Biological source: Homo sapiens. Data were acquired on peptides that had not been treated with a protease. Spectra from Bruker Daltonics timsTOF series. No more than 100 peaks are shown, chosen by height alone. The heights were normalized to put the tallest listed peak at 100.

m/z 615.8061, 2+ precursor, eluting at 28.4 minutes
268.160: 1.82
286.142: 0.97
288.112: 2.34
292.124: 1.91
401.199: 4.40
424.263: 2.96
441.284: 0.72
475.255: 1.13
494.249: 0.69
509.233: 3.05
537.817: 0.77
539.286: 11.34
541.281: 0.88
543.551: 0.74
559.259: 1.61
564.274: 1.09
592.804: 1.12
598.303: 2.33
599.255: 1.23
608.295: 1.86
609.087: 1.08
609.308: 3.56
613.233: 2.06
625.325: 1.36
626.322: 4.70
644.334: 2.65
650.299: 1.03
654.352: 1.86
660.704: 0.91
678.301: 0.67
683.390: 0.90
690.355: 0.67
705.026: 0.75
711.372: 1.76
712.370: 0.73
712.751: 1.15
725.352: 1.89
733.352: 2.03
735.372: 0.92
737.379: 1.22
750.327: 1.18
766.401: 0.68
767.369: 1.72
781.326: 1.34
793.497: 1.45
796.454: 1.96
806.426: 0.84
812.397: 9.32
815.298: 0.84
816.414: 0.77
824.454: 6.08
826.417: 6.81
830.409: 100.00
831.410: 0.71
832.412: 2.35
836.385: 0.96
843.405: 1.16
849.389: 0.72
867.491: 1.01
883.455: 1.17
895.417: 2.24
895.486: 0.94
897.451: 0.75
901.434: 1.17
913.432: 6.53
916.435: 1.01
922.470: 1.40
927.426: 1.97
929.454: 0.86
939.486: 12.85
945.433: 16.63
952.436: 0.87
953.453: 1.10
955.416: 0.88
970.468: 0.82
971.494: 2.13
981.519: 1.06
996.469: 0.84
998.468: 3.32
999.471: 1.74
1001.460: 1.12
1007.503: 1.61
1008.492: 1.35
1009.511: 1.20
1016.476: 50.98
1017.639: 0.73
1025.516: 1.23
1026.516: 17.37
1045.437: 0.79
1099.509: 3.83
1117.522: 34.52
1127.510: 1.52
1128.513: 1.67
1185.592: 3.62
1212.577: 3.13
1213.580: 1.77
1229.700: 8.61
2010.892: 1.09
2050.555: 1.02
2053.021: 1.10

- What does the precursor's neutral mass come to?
  Mass (neutral) 1229.598 Da, computed as (m/z − 1.00728) × 2.

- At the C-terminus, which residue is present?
  Tryptophan (W)

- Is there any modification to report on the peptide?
  No, none to report.

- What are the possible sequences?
  ITADPRGIDSW [0.99]

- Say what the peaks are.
  y2 +SW (292.124) | y6 (733.352) | y7 +P (830.409) | y8 +D (945.433) | y9 +A (1016.476) | y10 +T (1117.522) | y10++ (559.259) | b4 (401.199) | b6 +PR (654.352) | b7 +G (711.372) | b8 +I (824.454) | b9 +D (939.486) | b10 +S (1026.516) | y7-H2O (812.397) | y8-H2O (927.426) | y9-H2O (998.468) | y10-H2O (1099.509) | b3-H2O (268.160) | b8-H2O (806.426) | b9-NH3 (922.470) | b10-H2O (1008.492) | a8 (796.454) | internal-GID (286.142) | internal-TAD (288.112) | internal-PRGI (424.263) | internal-PRGID (539.286) | internal-PRGIDS (626.322) | b7 isotope (712.370) | y7 isotope (831.410) | y9-H2O isotope (999.471) | b10-H2O isotope (1009.511)

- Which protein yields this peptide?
  RasGAP-activating-like protein 1 (RASAL1, O95294), residues 94 to 104.

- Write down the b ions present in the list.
  b4, b6, b7, b8, b9 and b10.